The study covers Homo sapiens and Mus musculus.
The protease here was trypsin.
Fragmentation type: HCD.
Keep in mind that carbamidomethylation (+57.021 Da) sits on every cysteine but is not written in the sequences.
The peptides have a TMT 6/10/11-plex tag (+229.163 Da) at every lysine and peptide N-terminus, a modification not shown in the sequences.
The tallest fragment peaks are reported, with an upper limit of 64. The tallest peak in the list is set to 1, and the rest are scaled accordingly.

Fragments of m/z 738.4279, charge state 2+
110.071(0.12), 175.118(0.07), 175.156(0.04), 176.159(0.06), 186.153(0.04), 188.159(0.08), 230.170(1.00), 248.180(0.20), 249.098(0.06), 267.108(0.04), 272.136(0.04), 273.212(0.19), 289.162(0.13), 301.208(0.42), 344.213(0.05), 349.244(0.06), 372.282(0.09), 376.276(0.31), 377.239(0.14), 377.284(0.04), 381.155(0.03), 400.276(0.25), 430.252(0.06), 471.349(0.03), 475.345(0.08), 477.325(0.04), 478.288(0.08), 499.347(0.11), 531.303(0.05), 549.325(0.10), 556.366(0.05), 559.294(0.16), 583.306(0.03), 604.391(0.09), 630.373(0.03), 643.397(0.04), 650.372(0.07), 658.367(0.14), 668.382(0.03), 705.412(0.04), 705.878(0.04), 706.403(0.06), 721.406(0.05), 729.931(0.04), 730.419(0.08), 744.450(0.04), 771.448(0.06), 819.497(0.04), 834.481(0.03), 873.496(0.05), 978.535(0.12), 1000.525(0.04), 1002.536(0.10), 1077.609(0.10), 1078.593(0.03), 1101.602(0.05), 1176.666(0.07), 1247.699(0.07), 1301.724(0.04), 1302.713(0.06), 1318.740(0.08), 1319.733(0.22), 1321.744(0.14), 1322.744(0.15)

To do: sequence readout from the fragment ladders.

Charge 2+ and m/z 738.4279 put the neutral mass of the precursor at 1474.841 Da.

y ladder as read from the C-terminus, with water plus a proton (19.018) as the base:
y1 376.276: +357.258 = K(+229.16)
y2 477.325: +101.049 = T
y4 705.412: +228.087 = possibly M + P, or N + N (order not shown)
Gap from the last y ion to MH+: 770.44 = a gap, left open

Start at 1.007 (a proton) and follow the b series from the N-terminus:
b1 301.208: +300.201 = A with the terminal +229.16
b2 430.252: +129.044 = E
b3 559.294: +129.042 = E
b4 658.367: +99.073 = V
b5 771.448: +113.081 = L/I

Combined: AEEVL{228.087}TK. These steps give only the mass of each gap. L stands for leucine or isoleucine, which have the same mass.

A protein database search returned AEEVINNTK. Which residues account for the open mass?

228.087: NN, 228.086 by calculation
Total: 1474.840 Da calculated, 1474.841 Da from the precursor.

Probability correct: 0.99
Labelled peaks: intact tag = 230.170 | a1 = 273.212 | b1 = 301.208 | y1 = 376.276 | b2 = 430.252 | y2 = 477.325 | a3 = 531.303 | b3 = 559.294 | b4 = 658.367 | y4 = 705.412 | b5 = 771.448